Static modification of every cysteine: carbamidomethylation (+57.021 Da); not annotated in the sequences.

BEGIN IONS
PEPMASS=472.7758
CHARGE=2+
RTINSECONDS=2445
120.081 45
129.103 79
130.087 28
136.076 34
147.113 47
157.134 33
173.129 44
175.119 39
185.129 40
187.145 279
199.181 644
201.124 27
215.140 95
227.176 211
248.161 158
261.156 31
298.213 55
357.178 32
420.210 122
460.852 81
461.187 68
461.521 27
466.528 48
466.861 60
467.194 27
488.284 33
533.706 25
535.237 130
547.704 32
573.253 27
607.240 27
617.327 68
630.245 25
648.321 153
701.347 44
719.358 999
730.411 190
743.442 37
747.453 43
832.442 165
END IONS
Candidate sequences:
1. TLIENLNK	99%
Modifications: none; Molecular formula: C41H73N11O14; Mass error: +3.4 ppm; Cleavages seen: 5 of 7; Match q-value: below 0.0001; Observed mass: 943.537 Da; Order not shown by the fragments: T1-L2, N5-L6
Identified fragments:
129.103 y1-H2O
130.087 y1-NH3
147.113 y1
187.145 a2
215.140 b2
261.156 y2
488.284 y4
617.327 y5
730.411 y6
Another precursor seems to contribute: IIALDGDTK (2+), giving b2 227.176, y2 248.161, b3 298.213, y4 420.210, y5 535.237, y6 648.321, y7 719.358, y8 832.442

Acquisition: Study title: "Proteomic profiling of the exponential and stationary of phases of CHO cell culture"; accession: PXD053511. The origin of the sample is Cricetulus griseus. Recorded for this sample: strain: CHO-K1GS (non-antibody producing); material: cell pellet; medium: CD FortiCHO with 4 mM L-glutamine; treatment: cycloheximide before harvest; dose: 100 µg/ml for 5 min; time: 96 h (exponential phase). Digested with trypsin. Setup: Orbitrap Eclipse, HCD.